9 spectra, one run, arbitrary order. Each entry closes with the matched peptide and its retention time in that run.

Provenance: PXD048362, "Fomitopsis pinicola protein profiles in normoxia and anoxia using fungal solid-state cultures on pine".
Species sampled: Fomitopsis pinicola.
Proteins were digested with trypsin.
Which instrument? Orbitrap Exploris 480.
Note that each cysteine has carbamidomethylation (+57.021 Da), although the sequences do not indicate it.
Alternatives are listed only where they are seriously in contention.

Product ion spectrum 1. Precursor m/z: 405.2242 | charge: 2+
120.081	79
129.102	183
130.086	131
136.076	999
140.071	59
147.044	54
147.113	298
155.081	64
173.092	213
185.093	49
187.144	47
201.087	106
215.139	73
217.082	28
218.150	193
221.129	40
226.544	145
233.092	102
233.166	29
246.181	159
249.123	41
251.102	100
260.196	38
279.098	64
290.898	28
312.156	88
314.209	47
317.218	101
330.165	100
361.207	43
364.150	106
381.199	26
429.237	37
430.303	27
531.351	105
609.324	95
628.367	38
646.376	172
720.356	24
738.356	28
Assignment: YDTLVAK, probability 99%
What each peak is:
129.102,y1-18
130.086,y1-17
136.076,imm(Y)
147.113,y1
187.144,int. TL-28
215.139,int. TL
217.082,int. DT
218.150,y2
251.102,a2
279.098,b2
312.156,int. DTL-18
314.209,int. TLV
317.218,y3
330.165,int. DTL
429.237,int. DTLV
430.303,y4
531.351,y5
628.367,y6-18
646.376,y6
Elution time: 23.0 minutes

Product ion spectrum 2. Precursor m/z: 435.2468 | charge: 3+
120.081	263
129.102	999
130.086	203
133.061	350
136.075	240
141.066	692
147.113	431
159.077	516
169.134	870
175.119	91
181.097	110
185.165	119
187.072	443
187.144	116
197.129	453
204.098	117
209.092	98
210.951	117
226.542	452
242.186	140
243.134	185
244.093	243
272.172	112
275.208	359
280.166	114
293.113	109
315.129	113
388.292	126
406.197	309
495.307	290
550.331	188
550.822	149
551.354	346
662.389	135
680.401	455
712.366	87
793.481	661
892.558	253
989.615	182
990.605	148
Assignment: ADQPVIEYLKK, probability 99%
What each peak is:
129.102,y1-18
130.086,y1-17
136.075,imm(Y)
147.113,y1
159.077,a2
169.134,int. PV-28
187.072,b2
197.129,int. PV
242.186,int. LK
243.134,int. IE
244.093,int. DQ
275.208,y2
293.113,int. EY
315.129,b3
388.292,y3
406.197,int. IEY
495.307,y8^2
550.331,y9-18^2
550.822,y9-17^2
551.354,y4
662.389,y5-18
680.401,y5
793.481,y6
892.558,y7
989.615,y8
Elution time: 41.3 minutes

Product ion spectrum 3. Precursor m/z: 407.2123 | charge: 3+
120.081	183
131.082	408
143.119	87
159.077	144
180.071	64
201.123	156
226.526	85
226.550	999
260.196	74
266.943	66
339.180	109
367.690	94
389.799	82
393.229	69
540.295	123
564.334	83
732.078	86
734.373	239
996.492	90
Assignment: SAVDIGHFFAR, probability 99%
What each peak is:
120.081,imm(F)
131.082,a2
159.077,b2
339.180,y5^2
367.690,y6^2
393.229,y3
540.295,y4
734.373,y6
Elution time: 60.9 minutes

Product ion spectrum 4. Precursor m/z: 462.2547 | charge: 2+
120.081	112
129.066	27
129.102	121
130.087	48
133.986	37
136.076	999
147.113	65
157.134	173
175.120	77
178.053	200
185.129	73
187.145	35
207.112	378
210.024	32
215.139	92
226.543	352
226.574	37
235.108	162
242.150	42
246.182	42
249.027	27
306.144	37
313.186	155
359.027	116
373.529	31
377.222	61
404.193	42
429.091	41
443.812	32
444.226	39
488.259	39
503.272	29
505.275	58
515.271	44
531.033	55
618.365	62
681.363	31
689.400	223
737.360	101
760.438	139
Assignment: YAAIQMVK, probability 95%; or YAALQMVK, probability 5%
What each peak is under the best match:
129.102,y1-18
130.087,y1-17
136.076,imm(Y)
147.113,y1
157.134,int. AI-28
185.129,int. AI
207.112,a2
235.108,b2
242.150,int. IQ
246.182,y2
306.144,b3
313.186,int. AIQ
377.222,y3
444.226,int. AIQM
488.259,y4-17
505.275,y4
618.365,y5
689.400,y6
760.438,y7
Elution time: 35.9 minutes

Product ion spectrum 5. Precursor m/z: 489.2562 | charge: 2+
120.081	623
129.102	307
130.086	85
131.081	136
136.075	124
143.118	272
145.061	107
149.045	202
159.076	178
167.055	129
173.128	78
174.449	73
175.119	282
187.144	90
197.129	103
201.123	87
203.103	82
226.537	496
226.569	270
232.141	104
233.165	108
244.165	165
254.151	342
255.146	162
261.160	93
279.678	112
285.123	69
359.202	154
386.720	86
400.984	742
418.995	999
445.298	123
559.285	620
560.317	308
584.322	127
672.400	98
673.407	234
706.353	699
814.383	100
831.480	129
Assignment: ASLFAESPR, probability 99%
What each peak is:
120.081,imm(F)
131.081,a2
159.076,b2
175.119,y1
244.165,a3
254.151,b3-18
255.146,y2-17
359.202,y3
559.285,y5
706.353,b7
Elution time: 37.2 minutes

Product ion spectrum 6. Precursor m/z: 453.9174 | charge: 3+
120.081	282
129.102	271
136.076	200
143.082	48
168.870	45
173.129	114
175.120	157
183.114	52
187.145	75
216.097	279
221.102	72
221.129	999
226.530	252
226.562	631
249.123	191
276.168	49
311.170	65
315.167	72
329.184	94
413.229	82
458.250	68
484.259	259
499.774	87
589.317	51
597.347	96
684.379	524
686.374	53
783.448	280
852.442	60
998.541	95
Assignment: TFLSQVSIAHTR, probability 99%
What each peak is:
120.081,imm(F)
175.120,y1
216.097,int. SQ
221.129,a2
249.123,b2
276.168,y2
311.170,int. LSQ-18
315.167,int. SQV
329.184,int. LSQ
413.229,y3
484.259,y4
499.774,y9^2
597.347,y5
684.379,y6
783.448,y7
998.541,y9
Elution time: 44.6 minutes

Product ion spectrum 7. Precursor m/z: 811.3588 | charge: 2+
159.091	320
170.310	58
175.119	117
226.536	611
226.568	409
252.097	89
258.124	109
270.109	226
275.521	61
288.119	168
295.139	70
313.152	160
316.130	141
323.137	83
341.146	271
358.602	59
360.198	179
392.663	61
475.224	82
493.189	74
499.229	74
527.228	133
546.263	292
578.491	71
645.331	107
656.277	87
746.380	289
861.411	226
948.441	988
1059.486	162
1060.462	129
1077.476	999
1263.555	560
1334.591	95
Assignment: EGTAWESDTVADNAR, probability 99%
What each peak is:
159.091,imm(W)
175.119,y1
258.124,int. AW
270.109,b3-18
288.119,b3
316.130,int. WE
341.146,b4-18
360.198,y3
475.224,y4
527.228,b5-18
546.263,y5
645.331,y6
656.277,b6-18
746.380,y7
861.411,y8
948.441,y9
1059.486,y10-18
1060.462,y10-17
1077.476,y10
1263.555,y11
1334.591,y12
Elution time: 38.7 minutes

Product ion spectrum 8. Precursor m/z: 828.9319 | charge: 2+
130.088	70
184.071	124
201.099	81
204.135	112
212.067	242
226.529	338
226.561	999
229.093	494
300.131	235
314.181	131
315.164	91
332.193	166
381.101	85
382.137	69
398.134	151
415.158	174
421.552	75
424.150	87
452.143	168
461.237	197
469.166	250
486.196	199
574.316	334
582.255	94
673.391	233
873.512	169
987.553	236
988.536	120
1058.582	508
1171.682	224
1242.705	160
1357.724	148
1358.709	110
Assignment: NNADAIANSIVLEQGK, probability 99%
What each peak is:
130.088,y1-17
201.099,a2
204.135,y2
212.067,b2-17
229.093,b2
300.131,b3
314.181,y3-18
315.164,y3-17
332.193,y3
398.134,b4-17
415.158,b4
461.237,y4
469.166,b5-17
486.196,b5
574.316,y5
582.255,b6-17
673.391,y6
873.512,y8
987.553,y9
1058.582,y10
1171.682,y11
1242.705,y12
1357.724,y13
Elution time: 58.4 minutes

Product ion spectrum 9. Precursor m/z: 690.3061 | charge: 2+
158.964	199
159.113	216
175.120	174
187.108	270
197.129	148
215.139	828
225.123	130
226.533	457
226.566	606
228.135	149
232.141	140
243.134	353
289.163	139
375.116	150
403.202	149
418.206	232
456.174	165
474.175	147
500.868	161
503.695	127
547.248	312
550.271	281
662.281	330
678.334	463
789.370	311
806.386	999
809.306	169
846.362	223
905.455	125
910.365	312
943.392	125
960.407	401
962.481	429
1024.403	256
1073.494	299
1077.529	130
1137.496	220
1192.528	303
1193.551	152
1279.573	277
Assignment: EILNTM[Oxidation]DEGEGR, probability 99%
What each peak is:
175.120,y1
215.139,a2
225.123,b2-18
232.141,y2
243.134,b2
418.206,y4
503.695,y9-18^2
547.248,y5
662.281,y6
809.306,y7
846.362,y8-64
910.365,y8
960.407,y9-64
1024.403,y9
1073.494,y10-64
1137.496,y10
Elution time: 25.5 minutes